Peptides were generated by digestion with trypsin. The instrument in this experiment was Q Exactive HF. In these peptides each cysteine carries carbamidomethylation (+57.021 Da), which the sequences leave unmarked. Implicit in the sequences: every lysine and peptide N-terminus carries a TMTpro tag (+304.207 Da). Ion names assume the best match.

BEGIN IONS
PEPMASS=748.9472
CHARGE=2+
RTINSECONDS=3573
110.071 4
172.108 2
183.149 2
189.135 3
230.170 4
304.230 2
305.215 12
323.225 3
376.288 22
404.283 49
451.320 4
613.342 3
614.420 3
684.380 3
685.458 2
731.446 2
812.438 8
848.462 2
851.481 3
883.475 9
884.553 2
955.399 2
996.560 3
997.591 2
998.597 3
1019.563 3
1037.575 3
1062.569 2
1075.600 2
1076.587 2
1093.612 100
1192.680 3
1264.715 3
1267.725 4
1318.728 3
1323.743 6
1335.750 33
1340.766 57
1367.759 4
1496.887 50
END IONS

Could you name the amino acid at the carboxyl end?
Arginine (R).

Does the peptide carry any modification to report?
No modification to report.

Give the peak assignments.
613.342: y7
684.380: y8 +A
812.438: y10 +GA
883.475: y11 +A
996.560: y12 +L
1093.612: y13 +P
404.283: b1 +V
614.420: b3 +PL
685.458: b4 +A
884.553: b7 +GAA
998.597: b9 +GG
1076.587: y13-NH3
376.288: a1
1496.887: precursor
305.215: cleaved tag

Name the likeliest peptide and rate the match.
VPLAGAAGGPGIGR
Confidence in the match: 99%

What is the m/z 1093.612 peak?
The ion y13 accounts for m/z 1093.612: the last 13 residues (PLAGAAGGPGIGR), charge 1+.

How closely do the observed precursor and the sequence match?
The calculated m/z equals 748.9471; accordingly, the error equals +0.2 ppm.

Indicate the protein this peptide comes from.
Small nuclear ribonucleoprotein-associated protein B (Snrpb, P17136), residues 95 to 108.